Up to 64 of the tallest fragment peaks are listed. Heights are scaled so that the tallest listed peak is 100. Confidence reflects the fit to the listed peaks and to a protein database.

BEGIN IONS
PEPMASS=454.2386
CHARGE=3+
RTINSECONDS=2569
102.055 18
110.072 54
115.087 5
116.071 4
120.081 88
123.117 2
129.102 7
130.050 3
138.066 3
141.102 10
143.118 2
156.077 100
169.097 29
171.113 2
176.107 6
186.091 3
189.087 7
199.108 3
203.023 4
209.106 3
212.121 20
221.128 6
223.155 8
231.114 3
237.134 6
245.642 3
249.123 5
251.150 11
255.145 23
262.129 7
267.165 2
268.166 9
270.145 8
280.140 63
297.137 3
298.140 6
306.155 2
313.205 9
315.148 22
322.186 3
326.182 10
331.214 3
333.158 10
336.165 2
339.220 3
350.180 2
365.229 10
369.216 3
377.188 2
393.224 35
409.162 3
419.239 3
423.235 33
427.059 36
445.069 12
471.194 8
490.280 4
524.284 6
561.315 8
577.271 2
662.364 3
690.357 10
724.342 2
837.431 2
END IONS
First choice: AAHLPAEFTPAVH
Confidence: 99%
Modified residues: none
Molecular formula: C63H93N17O17
Matched intensity: 79%
Bond coverage: 10 of 12
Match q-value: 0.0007
Measured neutral mass: 1359.694 Da
Stretches of unproven order: A1-H3
Matched peaks: [(102.055, "immonium E"), (110.072, "immonium H"), (115.087, "a2"), (120.081, "immonium F"), (138.066, "y1-H2O"), (141.102, "internal PA-CO"), (143.118, "internal AV-CO"), (156.077, "y1"), (169.097, "internal PA"), (171.113, "internal AV"), (199.108, "internal TP"), (212.121, "y4(2+)"), (221.128, "internal FT-CO"), (223.155, "internal HL-CO"), (231.114, "internal FT-H2O"), (237.134, "y2-H2O"), (245.642, "b5(2+)"), (249.123, "internal FT"), (251.150, "internal HL"), (255.145, "y2"), (262.129, "b3-H2O"), (268.166, "internal PAV"), (270.145, "internal TPA"), (280.140, "b3"), (298.140, "internal PAE"), (322.186, "internal AHL"), (326.182, "y3"), (365.229, "a4"), (369.216, "internal TPAV"), (393.224, "b4"), (419.239, "internal AHLP"), (423.235, "y4"), (490.280, "b5"), (524.284, "y5"), (561.315, "b6"), (662.364, "a7"), (690.357, "b7"), (837.431, "b8")]

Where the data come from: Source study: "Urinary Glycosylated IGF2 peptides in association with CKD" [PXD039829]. The sample was sourced from Homo sapiens. Sample details: material: urine; method: CE-MS/MS, Orbitrap Velos, positive mode, HCD. No protease digestion was performed before the peptides were measured.